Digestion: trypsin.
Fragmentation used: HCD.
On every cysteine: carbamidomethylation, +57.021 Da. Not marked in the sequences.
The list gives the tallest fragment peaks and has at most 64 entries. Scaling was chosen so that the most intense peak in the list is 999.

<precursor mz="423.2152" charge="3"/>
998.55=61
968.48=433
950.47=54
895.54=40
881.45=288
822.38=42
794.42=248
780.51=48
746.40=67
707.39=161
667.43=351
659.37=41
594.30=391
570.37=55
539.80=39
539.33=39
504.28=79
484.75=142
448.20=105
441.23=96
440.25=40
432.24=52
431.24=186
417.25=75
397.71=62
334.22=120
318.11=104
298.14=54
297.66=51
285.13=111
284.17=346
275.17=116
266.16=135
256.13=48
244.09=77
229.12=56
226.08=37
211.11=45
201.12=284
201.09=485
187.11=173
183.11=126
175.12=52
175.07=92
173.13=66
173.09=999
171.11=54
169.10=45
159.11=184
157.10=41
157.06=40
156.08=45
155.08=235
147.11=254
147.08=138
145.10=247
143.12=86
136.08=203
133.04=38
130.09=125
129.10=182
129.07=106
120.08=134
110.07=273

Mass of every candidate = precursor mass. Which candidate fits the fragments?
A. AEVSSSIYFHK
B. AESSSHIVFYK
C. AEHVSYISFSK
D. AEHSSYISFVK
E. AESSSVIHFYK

Candidate A. For the b and y ions, the match counts are 13 for A, 2 for B, 2 for C, 2 for D and 5 for E.

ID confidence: very high, 99%
Matched peaks: 110.07 -> imm H, 120.08 -> imm F, 129.10 -> y1-H2O, 130.09 -> y1-NH3, 136.08 -> imm Y, 147.08 -> internal SS-CO, 147.11 -> y1, 157.06 -> internal SS-H2O, 159.11 -> internal VS-CO, 169.10 -> internal VS-H2O, 173.09 -> a2, 173.13 -> internal SI-CO, 175.07 -> internal SS, 183.11 -> internal SI-H2O, 187.11 -> internal VS, 201.09 -> b2, 201.12 -> internal SI, 211.11 -> internal EV-H2O, 229.12 -> internal EV, 266.16 -> y2-H2O, 284.17 -> y2, 285.13 -> internal FH, 297.66 -> y4++, 397.71 -> y6++, 431.24 -> y3, 441.23 -> y7++, 448.20 -> internal YFH, 484.75 -> y8++, 594.30 -> y4, 707.39 -> y5, 794.42 -> y6, 881.45 -> y7, 950.47 -> y8-H2O, 968.48 -> y8